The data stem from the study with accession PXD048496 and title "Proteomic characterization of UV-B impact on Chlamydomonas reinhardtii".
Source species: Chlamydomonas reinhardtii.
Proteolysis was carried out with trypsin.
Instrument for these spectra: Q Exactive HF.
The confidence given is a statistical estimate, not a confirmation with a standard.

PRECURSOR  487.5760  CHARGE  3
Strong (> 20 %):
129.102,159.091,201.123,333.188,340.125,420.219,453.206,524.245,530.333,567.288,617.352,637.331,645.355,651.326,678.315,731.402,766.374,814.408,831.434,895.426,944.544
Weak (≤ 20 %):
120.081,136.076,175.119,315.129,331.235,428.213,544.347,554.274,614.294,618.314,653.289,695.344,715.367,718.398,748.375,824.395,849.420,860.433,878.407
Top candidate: LDSHLAEQFSTGR
Estimated confidence: high
Mods: none; Chemical formula: C62H97N19O22; Monoisotopic mass: 1459.7056 Da; Mass error: +0.4 ppm; Bonds covered: 8 of 12; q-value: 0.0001; Taxon: Chlamydomonas reinhardtii; Precursor neutral mass: 1459.706 Da; Order not fixed by the main ion series: L1-H4, T11-G12
Explained peaks: {"567.29": "y5", "420.22": "y4", "895.43": "y8", "766.37": "b7", "678.32": "y6-NH3", "637.33": "b6", "201.12": "a2", "453.21": "b4", "333.19": "y3", "340.13": "DSH internal", "120.08": "F immonium", "824.40": "y7", "175.12": "y1", "695.34": "y6", "878.41": "y8-NH3"}
Probably co-isolated: AAWDAQLAK [z=2] - y3 331.24, y5 530.33, y6 645.36, y7 831.43